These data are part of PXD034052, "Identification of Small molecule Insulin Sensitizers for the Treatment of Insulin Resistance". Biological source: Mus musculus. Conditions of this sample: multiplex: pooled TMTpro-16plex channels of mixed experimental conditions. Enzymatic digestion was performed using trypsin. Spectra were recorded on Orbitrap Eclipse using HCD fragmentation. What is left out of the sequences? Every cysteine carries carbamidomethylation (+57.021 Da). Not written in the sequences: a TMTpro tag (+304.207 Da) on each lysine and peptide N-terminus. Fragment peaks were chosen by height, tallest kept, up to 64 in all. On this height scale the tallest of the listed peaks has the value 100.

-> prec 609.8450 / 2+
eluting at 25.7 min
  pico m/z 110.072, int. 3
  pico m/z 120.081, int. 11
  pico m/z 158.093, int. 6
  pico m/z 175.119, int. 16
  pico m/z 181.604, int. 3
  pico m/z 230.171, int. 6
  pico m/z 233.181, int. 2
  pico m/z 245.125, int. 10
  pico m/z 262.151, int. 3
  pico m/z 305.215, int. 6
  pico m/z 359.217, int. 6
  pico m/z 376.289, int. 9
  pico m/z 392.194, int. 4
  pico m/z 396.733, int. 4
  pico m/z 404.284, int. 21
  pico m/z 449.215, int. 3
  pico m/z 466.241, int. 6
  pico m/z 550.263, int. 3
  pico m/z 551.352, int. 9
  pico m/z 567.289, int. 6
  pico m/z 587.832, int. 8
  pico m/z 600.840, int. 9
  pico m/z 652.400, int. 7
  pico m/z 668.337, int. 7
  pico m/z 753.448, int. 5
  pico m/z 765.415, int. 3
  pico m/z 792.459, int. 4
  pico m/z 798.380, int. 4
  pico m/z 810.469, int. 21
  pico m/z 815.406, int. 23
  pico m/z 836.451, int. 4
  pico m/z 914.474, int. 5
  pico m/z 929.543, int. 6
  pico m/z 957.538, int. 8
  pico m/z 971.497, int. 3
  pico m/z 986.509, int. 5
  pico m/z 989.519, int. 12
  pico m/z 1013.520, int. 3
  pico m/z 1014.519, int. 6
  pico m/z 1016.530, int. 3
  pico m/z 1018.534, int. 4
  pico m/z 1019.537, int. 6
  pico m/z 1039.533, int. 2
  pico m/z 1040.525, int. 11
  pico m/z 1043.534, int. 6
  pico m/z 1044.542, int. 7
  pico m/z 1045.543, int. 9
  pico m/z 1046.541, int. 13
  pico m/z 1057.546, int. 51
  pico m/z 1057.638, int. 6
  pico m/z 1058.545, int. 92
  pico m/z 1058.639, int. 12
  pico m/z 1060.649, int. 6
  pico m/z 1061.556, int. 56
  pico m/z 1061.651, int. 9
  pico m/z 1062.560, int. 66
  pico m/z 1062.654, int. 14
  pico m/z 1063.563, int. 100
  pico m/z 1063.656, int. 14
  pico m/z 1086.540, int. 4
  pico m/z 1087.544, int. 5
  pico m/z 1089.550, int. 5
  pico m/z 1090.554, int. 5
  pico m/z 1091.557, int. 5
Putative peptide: VFTTGFSR, probability 0.99
Mass error: +2.1 ppm; Intensity explained: 26%; Order taken from the database: none
Assigned peaks:
175.119,y1
262.151,y2
466.241,y4
567.289,y5
668.337,y6
815.406,y7
404.284,b1
551.352,b2
652.400,b3
753.448,b4
810.469,b5
957.538,b6
158.093,y1-NH3
245.125,y2-NH3
392.194,y3-NH3
449.215,y4-NH3
550.263,y5-NH3
798.380,y7-NH3
792.459,b5-H2O
376.289,a1
929.543,a6
600.840,parent-H2O^2+
120.081,imm(F)
305.215,whole tag